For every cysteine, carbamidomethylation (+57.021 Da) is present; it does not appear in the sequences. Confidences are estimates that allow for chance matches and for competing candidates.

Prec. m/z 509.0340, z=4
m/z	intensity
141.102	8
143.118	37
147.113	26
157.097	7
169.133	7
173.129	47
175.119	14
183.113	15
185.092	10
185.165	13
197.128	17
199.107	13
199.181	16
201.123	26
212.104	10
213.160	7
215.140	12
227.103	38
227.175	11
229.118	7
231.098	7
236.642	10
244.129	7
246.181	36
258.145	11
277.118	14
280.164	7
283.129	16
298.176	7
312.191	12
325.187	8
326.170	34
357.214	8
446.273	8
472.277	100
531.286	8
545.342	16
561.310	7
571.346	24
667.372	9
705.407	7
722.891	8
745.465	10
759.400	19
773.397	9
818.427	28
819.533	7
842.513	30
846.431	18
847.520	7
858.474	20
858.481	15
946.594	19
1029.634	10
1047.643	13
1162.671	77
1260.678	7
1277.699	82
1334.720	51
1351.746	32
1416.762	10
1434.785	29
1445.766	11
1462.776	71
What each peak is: 472.277 = y4, 1277.699 = b11, 1162.671 = b10, 1462.776 = b13, 1334.720 = b12, 173.129 = internal VT-CO, 227.103 = internal PE, 246.181 = y2, 326.170 = internal VPE, 1434.785 = a13, 147.113 = y1, 201.123 = internal VT, 571.346 = y5, 946.594 = b8, 197.128 = internal VP, 183.113 = internal VT-H2O, 175.119 = b4 3+, 1047.643 = b9, 199.107 = internal PE-CO, 1029.634 = b9-H2O, 236.642 = y4 2+, 722.891 = b13-H2O 2+, 325.187 = internal PQV, 357.214 = y3-H2O, 229.118 = internal EV, 847.520 = b7, 169.133 = internal VP-CO, 1260.678 = b11-NH3, 819.533 = a7
Rank 1: RPLRPQVVTDDGQVPEVK
Posterior probability: 0.99
Other candidates: n/a
Modified residues: none
Formula: C88H149N27O28
Mass error: +0.2 ppm
Bonds covered: 11 of 17
From protein: Adipocyte plasma membrane-associated protein (Apmap, Q9D7N9)
Protein's organism: Mus musculus
Precursor neutral mass: 2032.107 Da

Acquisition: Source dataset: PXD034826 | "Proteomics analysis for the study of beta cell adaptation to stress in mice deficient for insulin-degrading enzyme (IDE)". Taxon: Mus musculus. Sample details: strain: NOD; material: pancreatic islets. The digestion used trypsin. Instrument used: timsTOF. The peak lists were processed by MaxQuant, which moves fragments of known charge to their 1+ m/z.